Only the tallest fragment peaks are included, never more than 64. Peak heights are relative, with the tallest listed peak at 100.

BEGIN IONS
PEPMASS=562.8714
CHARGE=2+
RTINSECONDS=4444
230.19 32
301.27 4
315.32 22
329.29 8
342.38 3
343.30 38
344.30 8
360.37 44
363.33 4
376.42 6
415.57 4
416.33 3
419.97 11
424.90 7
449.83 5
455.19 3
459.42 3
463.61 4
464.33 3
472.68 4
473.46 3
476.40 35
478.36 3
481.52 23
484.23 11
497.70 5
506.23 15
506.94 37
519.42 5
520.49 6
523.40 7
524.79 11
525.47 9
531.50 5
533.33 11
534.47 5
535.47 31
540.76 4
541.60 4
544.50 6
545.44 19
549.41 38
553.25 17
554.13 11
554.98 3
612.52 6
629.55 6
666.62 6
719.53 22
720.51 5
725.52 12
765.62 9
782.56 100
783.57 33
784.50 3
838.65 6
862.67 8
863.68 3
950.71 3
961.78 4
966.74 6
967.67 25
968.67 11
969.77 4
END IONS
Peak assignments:
782.56,y7
360.37,y3
343.30,b1
783.57,y7+i
230.19,y4^2
535.47,b3-H2O
315.32,a1
765.62,b5
525.47,a3
666.62,b4
459.42,y4
950.71,b7
Candidate sequences: {"(tmt)-IPILVQGR": 0.90}
PTMs: a TMT 6/10/11-plex tag on the N-terminus
Molecular formula: C49[13C]4H94N13[15N]O12
Monoisotopic mass: 1123.7280 Da
Error: +0.2 ppm
Cleavages seen: 4 of 7
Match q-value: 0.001

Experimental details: The sample originates from Synechococcus elongatus PCC 7942 = FACHB-805. Sample conditions: strain: PCC 7942; time: dusk; extract: insoluble pellet fraction. Protease for the digest: trypsin. Instrument: Orbitrap Fusion Lumos, CID. Fragment masses are of low resolution, good to about 0.5 m/z.